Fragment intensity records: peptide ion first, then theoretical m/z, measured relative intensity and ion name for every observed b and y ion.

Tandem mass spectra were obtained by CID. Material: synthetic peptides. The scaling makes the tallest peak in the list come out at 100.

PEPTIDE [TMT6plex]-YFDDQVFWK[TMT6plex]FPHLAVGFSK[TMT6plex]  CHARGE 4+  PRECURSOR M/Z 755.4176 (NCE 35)
BEGIN PEAKS
[376.276,10] [y1]
[393.234,1] [b1]
[419.255,2] [y6^2+]
[463.308,16] [y2]
[475.797,2] [y7^2+]
[540.302,2] [b2]
[544.327,5] [y8^2+]
[592.853,7] [y9^2+]
[610.376,18] [y3]
[625.706,5] [y12^3+]
[655.329,10] [b3]
[666.387,5] [y10^2+]
[667.398,61] [y4]
[674.729,10] [y13^3+]
[690.361,100] [b12^3+]
[707.752,7] [y14^3+]
[728.056,94] [b13^3+]
[766.466,24] [y5]
[770.356,12] [b4]
[784.758,31] [b15^3+]
[788.780,9] [y16^3+]
[803.765,49] [b16^3+]
[837.503,27] [y6]
[845.016,33] [y11^2+]
[852.788,17] [b17^3+]
[876.146,9] [y18^3+]
[881.798,8] [b18^3+]
[898.414,9] [b5]
[917.982,39] [b10^2+]
[938.056,6] [y12^2+]
[950.587,8] [y7]
[966.508,2] [b11^2+]
[997.483,9] [b6]
[1011.590,10] [y13^2+]
[1035.038,11] [b12^2+]
[1087.646,1] [y8]
[1144.551,5] [b7]
[1184.699,2] [y9]
END PEAKS

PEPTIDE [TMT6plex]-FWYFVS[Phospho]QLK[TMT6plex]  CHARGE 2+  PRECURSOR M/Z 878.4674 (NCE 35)
BEGIN PEAKS
[376.276,25] [y1]
[377.239,15] [b1]
[489.360,21] [y2]
[515.780,1] [y6^2+]
[563.318,19] [b2]
[597.312,2] [y7^2+]
[617.418,18] [y3]
[726.381,33] [b3]
[784.417,100] [y4]
[972.518,23] [b5]
[1030.554,6] [y6]
[1193.617,7] [y7]
[1267.575,5] [b7]
[1379.696,6] [y8]
[1380.659,10] [b8]
END PEAKS

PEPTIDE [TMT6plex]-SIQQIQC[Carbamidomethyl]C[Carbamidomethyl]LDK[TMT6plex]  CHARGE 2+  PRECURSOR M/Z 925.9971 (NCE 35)
BEGIN PEAKS
[317.202,10] [b1]
[376.276,80] [y1]
[430.286,18] [b2]
[491.303,13] [y2]
[558.345,28] [b3]
[604.387,10] [y3]
[686.403,57] [b4]
[764.417,18] [y4]
[799.488,51] [b5]
[927.546,2] [b6]
[1052.507,46] [y6]
[1087.577,10] [b7]
[1165.591,34] [y7]
[1247.607,8] [b8]
[1293.649,23] [y8]
[1360.691,10] [b9]
[1421.708,24] [y9]
[1475.718,100] [b10]
[1534.792,11] [y10]
END PEAKS

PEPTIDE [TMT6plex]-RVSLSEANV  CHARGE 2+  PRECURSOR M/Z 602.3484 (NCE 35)
BEGIN PEAKS
[232.129,2] [y2]
[343.232,1] [b4^2+]
[386.271,3] [b1]
[451.269,19] [b6^2+]
[485.340,3] [b2]
[486.787,18] [b7^2+]
[543.809,100] [b8^2+]
[572.372,3] [b3]
[685.456,2] [b4]
[901.530,4] [b6]
[972.568,6] [b7]
[1086.610,2] [b8]
END PEAKS

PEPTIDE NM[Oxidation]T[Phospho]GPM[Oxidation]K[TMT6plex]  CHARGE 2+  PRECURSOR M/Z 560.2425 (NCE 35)
BEGIN PEAKS
[262.086,15] [b2]
[339.196,4] [y4^2+]
[376.276,80] [y1]
[429.703,12] [y5^2+]
[443.100,52] [b3]
[500.121,11] [b4]
[503.221,100] [y6^2+]
[523.311,13] [y2]
[597.174,2] [b5]
[620.364,33] [y3]
[677.385,96] [y4]
[744.209,10] [b6]
[858.399,21] [y5]
END PEAKS